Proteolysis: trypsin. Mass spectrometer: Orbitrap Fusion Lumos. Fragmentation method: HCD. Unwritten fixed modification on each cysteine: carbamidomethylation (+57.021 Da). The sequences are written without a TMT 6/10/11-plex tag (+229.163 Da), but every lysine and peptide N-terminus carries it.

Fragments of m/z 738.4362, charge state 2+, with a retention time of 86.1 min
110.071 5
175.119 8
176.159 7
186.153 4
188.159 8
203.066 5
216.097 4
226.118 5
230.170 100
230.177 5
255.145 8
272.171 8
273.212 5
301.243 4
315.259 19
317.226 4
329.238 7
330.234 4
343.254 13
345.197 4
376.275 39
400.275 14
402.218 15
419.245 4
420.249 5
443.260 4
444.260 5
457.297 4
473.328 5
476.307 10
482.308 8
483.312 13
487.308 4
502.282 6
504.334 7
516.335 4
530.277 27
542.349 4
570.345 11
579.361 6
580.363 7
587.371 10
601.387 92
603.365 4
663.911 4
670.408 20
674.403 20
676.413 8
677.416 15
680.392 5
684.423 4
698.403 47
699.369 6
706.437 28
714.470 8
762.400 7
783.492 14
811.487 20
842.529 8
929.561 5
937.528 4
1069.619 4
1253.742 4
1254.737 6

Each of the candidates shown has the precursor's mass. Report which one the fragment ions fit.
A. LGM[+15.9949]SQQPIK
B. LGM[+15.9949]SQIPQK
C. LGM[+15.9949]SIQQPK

B, LGM[+15.9949]SQIPQK. Matched b and y ions per candidate: 7 for A, 9 for B and 7 for C.

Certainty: 99%
Interpreted peaks: 230.170 = intact tag, 315.259 = a1, 343.254 = b1, 376.275 = y1, 400.275 = b2, 483.312 = b3-CH4SO, 487.308 = y2-NH3, 504.334 = y2, 570.345 = b4-CH4SO, 601.387 = y3, 698.403 = b5-CH4SO, 706.437 = parent-CH4SO²⁺, 714.470 = y4, 762.400 = b5, 811.487 = b6-CH4SO, 842.529 = y5, 929.561 = y6, 1069.619 = y8-CH4SO